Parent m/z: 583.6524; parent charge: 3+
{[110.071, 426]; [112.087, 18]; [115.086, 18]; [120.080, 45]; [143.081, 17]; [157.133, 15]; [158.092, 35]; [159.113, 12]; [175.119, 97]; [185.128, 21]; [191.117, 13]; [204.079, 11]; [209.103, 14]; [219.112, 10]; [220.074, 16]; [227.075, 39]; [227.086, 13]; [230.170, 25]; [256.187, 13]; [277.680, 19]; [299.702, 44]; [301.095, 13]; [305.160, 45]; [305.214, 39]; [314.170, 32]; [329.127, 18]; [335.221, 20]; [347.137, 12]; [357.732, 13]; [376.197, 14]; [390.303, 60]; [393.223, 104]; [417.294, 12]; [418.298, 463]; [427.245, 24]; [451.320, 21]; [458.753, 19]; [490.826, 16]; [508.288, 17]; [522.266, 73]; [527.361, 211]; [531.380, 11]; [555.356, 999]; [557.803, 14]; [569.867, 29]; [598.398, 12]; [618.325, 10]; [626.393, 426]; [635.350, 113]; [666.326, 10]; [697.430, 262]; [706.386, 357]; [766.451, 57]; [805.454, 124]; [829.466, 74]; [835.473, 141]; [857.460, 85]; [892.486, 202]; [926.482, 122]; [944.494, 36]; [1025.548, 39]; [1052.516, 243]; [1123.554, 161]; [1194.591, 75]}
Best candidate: [TMTpro]-LHAAC[Carbamidomethyl]SVALEAFR
Assignment confidence: 99%
Close rivals: none found
Formula: C71[13C]7H126N20[15N]2O21S
Theoretical neutral mass: 1747.9364 Da
Order taken from the database: A11-F12
Peak labels: 110.07 imm. H, 112.09 imm. R-NH3, 115.09 int. AA-CO, 120.08 imm. F, 143.08 int. AA, 157.13 int. AL-CO, 158.09 y1-NH3, 175.12 y1, 185.13 int. AL, 191.12 int. AF-CO, 209.10 int. HA, 219.11 int. AF, 305.16 y2-NH3, 305.21 cleaved tag, 314.17 int. ALE, 329.13 int. C[Carbamidomethyl]SV-H2O, 347.14 int. C[Carbamidomethyl]SV, 376.20 y3-NH3, 390.30 a1, 393.22 y3, 418.30 b1, 522.27 y4, 527.36 a2, 555.36 b2, 557.80 b8^2, 598.40 a3, 618.33 y5-NH3, 626.39 b3, 635.35 y5, 666.33 y12^2, 697.43 b4, 706.39 y6, 805.45 y7, 829.47 a5, 857.46 b5, 892.49 y8, 926.48 b6-H2O, 944.49 b6, 1025.55 b7-H2O, 1052.52 y9, 1123.55 y10, 1194.59 y11

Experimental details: The protein sample was treated with trypsin for digestion. Data acquired on Orbitrap Exploris 480. Fragment m/z values are singly charged equivalents where a charge could be assigned, and as recorded otherwise.